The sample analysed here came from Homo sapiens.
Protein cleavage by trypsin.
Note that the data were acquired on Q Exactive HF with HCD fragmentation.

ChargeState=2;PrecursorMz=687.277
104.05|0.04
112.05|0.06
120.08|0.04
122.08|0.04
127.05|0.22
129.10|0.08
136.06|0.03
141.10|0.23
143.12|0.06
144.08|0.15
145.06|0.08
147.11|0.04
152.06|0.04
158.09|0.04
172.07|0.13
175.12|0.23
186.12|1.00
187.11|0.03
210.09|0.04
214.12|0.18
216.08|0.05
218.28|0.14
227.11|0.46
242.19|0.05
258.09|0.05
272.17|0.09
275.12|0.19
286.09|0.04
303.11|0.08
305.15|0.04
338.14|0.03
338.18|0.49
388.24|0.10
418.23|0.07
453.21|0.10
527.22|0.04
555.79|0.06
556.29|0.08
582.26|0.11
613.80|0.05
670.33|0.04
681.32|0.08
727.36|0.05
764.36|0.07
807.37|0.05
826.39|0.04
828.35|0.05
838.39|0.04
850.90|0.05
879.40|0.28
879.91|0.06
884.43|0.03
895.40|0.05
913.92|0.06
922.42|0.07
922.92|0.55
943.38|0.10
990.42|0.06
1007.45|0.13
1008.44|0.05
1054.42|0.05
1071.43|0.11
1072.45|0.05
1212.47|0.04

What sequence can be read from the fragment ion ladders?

A neutral mass of 1372.539 Da follows from the precursor at m/z 687.277 with charge 2+.

y series, C-terminal end first, starting from the mass of water plus a proton (19.018):
y1 175.12: +156.10 = R
y2 338.18: +163.06 = Y
y3 453.21: +115.03 = D
y4 582.26: +129.05 = E
y5 681.32: +99.06 = V
y6 828.35: +147.03 = M(+15.99)
y7 943.38: +115.03 = D
The gap from the last y ion to the whole peptide (MH+) is 430.17, which corresponds to a gap, left open

Here is the b series, read from the N-terminus and starting from a proton (1.007):
b1 172.07: +171.06 = N with the terminal +57.02
b2 303.11: +131.04 = M

Given the precursor mass, the b ion at 303.11 and the y ion at 943.38 break bonds that are 128.06 apart: Q

Calculated mass 1372.539 Da; matched peptide (cam)-NMQDM(ox)VEDYR.

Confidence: 85%
Annotated peaks: 338.18 -> y2+, 175.12 -> y1+, 275.12 -> a2+, 144.08 -> a1+, 172.07 -> b1+, 582.26 -> y4+, 453.21 -> y3+, 943.38 -> y7+, 303.11 -> b2+, 681.32 -> y5+, 764.36 -> y6-CH4SO+, 828.35 -> y6+, 1054.42 -> y8-NH3+, 104.05 -> imm. M, 286.09 -> b2-NH3+, 158.09 -> y1-NH3+, 527.22 -> y8-H2O++